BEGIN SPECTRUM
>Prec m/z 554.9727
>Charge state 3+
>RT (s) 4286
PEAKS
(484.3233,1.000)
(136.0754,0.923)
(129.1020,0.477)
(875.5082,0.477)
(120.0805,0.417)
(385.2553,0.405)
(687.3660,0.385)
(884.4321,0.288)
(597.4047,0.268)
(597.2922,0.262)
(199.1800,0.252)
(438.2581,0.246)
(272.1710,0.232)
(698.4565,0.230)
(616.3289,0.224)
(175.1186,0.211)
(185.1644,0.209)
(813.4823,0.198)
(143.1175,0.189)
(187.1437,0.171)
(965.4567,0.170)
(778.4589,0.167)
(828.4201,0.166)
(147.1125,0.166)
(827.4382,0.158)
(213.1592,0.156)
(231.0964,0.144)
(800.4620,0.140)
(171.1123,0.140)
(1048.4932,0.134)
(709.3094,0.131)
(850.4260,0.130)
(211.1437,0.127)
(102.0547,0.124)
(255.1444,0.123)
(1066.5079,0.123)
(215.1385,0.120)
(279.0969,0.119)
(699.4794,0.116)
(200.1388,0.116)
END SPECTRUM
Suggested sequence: KTGDTIAYDTLVLPR - confident, 99%
Modified residues: none | Formula: C74H123N19O24 | Mass error: -1.5 ppm | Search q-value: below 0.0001 | Neutral mass: 1661.896 Da | Residues whose order the peaks leave open: K1-I6
Ions assigned: 484.32 y4; 136.08 immonium Y; 385.26 y3; 687.37 b7; 597.40 y5; 272.17 y2; 698.46 y6; 616.33 b6; 175.12 y1; 185.16 int(LV-CO); 813.48 y7; 187.14 int(TI-CO); 965.46 b9; 213.16 int(LV); 1048.49 b10-H2O; 850.43 b8; 211.14 int(LP); 255.14 y2-NH3; 1066.51 b10; 215.14 int(TI); 279.10 int(YD)

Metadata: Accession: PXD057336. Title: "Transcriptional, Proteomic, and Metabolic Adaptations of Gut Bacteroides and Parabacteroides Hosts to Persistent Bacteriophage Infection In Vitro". Enzymatic digestion was performed using trypsin. MS/MS on Orbitrap Exploris 480, fragmentation by HCD.